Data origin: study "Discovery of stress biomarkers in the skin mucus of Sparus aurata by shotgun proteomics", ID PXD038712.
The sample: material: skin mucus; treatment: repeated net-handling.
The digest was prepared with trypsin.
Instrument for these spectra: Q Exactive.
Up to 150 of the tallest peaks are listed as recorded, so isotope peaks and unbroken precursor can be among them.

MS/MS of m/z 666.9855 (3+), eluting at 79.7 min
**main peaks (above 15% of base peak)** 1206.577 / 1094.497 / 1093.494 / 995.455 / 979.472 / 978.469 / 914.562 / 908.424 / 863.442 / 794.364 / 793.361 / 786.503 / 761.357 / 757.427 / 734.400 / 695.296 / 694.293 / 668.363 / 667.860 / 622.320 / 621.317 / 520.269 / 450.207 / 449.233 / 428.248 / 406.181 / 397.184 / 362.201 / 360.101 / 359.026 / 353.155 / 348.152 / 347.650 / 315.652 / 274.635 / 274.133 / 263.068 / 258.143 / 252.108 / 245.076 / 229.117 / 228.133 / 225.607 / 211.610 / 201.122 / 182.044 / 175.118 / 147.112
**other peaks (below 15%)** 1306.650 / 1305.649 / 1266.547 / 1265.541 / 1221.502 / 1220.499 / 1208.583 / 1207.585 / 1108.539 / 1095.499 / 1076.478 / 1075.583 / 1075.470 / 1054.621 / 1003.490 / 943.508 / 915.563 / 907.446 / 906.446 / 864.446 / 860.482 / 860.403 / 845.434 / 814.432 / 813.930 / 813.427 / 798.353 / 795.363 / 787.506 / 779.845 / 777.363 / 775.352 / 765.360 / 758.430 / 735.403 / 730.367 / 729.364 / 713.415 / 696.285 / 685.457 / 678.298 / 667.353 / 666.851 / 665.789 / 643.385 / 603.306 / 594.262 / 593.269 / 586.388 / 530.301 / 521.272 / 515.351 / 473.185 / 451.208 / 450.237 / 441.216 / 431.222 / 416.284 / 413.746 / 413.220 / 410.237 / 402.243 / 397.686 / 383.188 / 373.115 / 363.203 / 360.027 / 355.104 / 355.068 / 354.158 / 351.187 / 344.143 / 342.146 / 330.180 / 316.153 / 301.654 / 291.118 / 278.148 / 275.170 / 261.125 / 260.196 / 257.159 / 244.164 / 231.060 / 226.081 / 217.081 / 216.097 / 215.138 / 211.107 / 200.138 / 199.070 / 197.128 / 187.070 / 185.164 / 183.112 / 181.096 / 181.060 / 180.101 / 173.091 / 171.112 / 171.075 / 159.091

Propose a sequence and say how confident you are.
HNTPPM(+15.99)VLDDELTASSQK [99%]

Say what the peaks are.
- y1, 147.112
- y3-NH3 2+, 173.091
- int. LT-H2O, 197.128
- int. LD-CO, 201.122
- int. LT, 215.138
- int. NT, 216.097
- int. DE-CO, 217.081
- b4 2+, 225.607
- int. LD, 229.117
- int. DD, 231.060
- int. DE, 245.076
- b2, 252.108
- y2-H2O, 257.159
- y2-NH3, 258.143
- b5 2+, 274.133
- b5 2+ isotope, 274.635
- y2, 275.170
- int. PPM(+15.99), 342.146
- int. LDD, 344.143
- b6 2+, 347.650
- b6 2+ isotope, 348.152
- b3, 353.155
- b3 isotope, 354.158
- int. DDE, 360.101
- y3, 362.201
- y3 isotope, 363.203
- b7 2+, 397.184
- b7 2+ isotope, 397.686
- y4-H2O, 431.222
- int. PPM(+15.99)V, 441.216
- y4, 449.233
- b4, 450.207
- y4 isotope, 450.237
- b4 isotope, 451.208
- int. LDDE, 473.185
- y5, 520.269
- y5 isotope, 521.272
- y6-H2O, 603.306
- y6, 621.317
- y6 isotope, 622.320
- b6, 694.293
- b6 isotope, 695.296
- b7-CH4SO, 729.364
- b7-CH4SO isotope, 730.367
- y7, 734.400
- y7 isotope, 735.403
- b7-H2O, 775.352
- b7, 793.361
- b7 isotope, 794.364
- b7 2nd isotope, 795.363
- y8-H2O, 845.434
- y8, 863.442
- y8 isotope, 864.446
- b8, 906.446
- b8 isotope, 907.446
- y9, 978.469
- y9 isotope, 979.472
- y10, 1093.494
- y10 isotope, 1094.497
- y10 2nd isotope, 1095.499
- y11, 1206.577
- y11 isotope, 1207.585
- y11 2nd isotope, 1208.583
- b11, 1265.541
- b11 isotope, 1266.547
- y12, 1305.649
- y12 isotope, 1306.650

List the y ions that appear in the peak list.
y1, y2, y3, y4, y5, y6, y7, y8, y9, y10, y11 and y12.